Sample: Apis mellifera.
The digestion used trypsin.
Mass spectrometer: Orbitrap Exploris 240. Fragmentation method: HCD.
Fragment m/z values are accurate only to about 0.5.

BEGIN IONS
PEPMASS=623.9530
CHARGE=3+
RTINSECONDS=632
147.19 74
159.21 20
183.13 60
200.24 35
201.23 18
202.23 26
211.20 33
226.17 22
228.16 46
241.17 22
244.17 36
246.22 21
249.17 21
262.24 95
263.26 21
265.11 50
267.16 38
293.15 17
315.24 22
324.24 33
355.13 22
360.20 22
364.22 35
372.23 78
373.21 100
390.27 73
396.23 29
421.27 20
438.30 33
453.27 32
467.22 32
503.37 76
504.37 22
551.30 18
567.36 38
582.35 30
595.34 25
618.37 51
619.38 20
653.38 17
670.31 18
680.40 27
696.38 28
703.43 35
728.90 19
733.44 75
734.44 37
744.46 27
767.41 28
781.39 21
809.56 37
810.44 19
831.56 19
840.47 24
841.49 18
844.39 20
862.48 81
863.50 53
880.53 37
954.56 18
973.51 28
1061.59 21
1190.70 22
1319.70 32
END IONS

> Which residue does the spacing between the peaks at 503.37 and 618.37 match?
Subtraction gives 115.00, which matches the residue mass of aspartate (D) (115.03).

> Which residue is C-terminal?
Lysine (K)

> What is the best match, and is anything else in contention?
INSVHEEAQEDDIQDK
Reliability: firm

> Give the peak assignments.
147.19	y1
262.24	y2
390.27	y3
503.37	y4
618.37	y5
733.44	y6
862.48	y7
1061.59	y9
1190.70	y10
1319.70	y11
728.90	y12(2+)
228.16	b2
315.24	b3
551.30	b5
680.40	b6
809.56	b7
880.53	b8
844.39	y7-H2O
973.51	y8-NH3
211.20	b2-NH3
200.24	a2
396.23	b4-H2O or b7-H2O(2+)
504.37	y4 13C
619.38	y5 13C
734.44	y6 13C
810.44	b7 13C
863.50	y7 13C

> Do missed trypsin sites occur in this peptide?
Count: 0.

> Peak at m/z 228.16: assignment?
The signal at m/z 228.16 is annotated b2: the first 2 residues (IN), charge 1+.